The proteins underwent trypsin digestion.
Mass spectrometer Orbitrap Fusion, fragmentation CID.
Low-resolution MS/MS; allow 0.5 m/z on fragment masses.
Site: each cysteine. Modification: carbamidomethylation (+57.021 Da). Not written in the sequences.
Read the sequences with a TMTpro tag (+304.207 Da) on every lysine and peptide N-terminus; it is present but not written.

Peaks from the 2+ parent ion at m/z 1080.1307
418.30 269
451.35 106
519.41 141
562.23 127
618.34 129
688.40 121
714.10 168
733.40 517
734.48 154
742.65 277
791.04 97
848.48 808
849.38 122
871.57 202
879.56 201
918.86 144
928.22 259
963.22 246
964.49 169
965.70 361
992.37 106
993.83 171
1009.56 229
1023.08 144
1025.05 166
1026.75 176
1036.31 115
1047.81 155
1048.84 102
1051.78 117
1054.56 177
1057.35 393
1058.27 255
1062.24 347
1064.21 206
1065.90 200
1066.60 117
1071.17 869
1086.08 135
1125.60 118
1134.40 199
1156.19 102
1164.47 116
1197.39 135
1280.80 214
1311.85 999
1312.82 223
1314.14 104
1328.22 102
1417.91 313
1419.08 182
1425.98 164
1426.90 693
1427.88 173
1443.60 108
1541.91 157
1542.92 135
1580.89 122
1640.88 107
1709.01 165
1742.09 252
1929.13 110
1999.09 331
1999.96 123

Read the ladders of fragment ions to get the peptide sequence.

The uncharged mass of the precursor at m/z 1080.1307 (2+) is 2158.247 Da.

y series, C-terminal end first, starting from the mass of water plus a proton (19.018):
y1 451.35: +432.33 = K(+304.21)
y? 879.56: +428.21 = a gap, left open
y? 1311.85: +432.29 = K(+304.21)
y? 1426.90: +115.05 = D
y? 1541.91: +115.01 = D
y? 1640.88: +98.97 = V
y? 1742.09: +101.21 = T
From the last y ion to the intact peptide (MH+): 417.16 = L/I with the terminal +304.21

b ions in order from the N-terminus, measured from a proton (1.007):
b1 418.30: +417.29 = L/I with the terminal +304.21
b2 519.41: +101.11 = T
b3 618.34: +98.93 = V
b4 733.40: +115.06 = D
b5 848.48: +115.08 = D
b6 1280.80: +432.32 = K(+304.21)
b7 1417.91: +137.11 = H
b8 1580.89: +162.98 = Y
b9 1709.01: +128.12 = Q
Taking water and the last b ion from MH+ leaves 432.23 = K(+304.21)

Result: ITVDDKHYQK, 2158.257 Da (calculated). Note that the steps do not separate L from I.

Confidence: 99%
Fragment assignments: 418.30 [b1], 451.35 [y1], 519.41 [b2], 618.34 [b3], 714.10 [y6²⁺], 733.40 [b4], 734.48 [b4 M+1], 791.04 [b8²⁺], 848.48 [b5], 849.38 [b5 M+1], 871.57 [y9²⁺], 879.56 [y4], 1071.17 [parent-H2O²⁺], 1280.80 [b6], 1311.85 [y5], 1312.82 [y5 M+1], 1417.91 [b7], 1419.08 [b7 M+1], 1426.90 [y6], 1427.88 [y6 M+1], 1541.91 [y7], 1542.92 [y7 M+1], 1580.89 [b8], 1640.88 [y8], 1709.01 [b9], 1742.09 [y9]